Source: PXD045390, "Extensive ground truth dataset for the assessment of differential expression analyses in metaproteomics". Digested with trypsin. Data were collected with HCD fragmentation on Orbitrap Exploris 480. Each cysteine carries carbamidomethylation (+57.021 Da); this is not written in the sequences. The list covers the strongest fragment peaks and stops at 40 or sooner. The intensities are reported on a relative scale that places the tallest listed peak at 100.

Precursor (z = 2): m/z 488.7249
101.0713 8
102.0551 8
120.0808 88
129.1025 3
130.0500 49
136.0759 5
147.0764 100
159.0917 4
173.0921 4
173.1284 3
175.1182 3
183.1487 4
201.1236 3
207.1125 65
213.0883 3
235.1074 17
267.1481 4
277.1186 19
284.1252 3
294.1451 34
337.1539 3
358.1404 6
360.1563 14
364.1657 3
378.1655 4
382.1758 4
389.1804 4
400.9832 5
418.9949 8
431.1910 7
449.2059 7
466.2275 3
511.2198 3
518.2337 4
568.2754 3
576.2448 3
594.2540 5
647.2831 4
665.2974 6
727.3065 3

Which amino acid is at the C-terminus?
Glutamine (Q)

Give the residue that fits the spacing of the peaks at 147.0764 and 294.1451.
The residue matching the gap of 147.0687 is phenylalanine (F), residue mass 147.0684.

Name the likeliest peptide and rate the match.
1. SFFETAFQ - confident

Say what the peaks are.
{"Imm-Q": 101.0713, "Imm-E": 102.0551, "Imm-F": 120.0808, "y1-NH3": 130.0500, "y1": 147.0764, "int TA": 173.0921, "a2": 207.1125, "b2": 235.1074, "y2-NH3": 277.1186, "y2": 294.1451, "int FET-H2O": 360.1563, "b3-H2O": 364.1657, "int FET": 378.1655, "b3": 382.1758, "y4-NH3": 449.2059, "y4": 466.2275, "b4": 511.2198, "b5-H2O": 594.2540, "b6-H2O": 665.2974}

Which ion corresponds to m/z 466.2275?
Identity of m/z 466.2275: y4 - the last 4 residues (TAFQ), charge 1+.

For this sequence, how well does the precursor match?
The error is +1.5 ppm relative to the theoretical m/z of 488.7242.

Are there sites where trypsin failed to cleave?
No site was missed.

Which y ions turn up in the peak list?
y1, y2 and y4.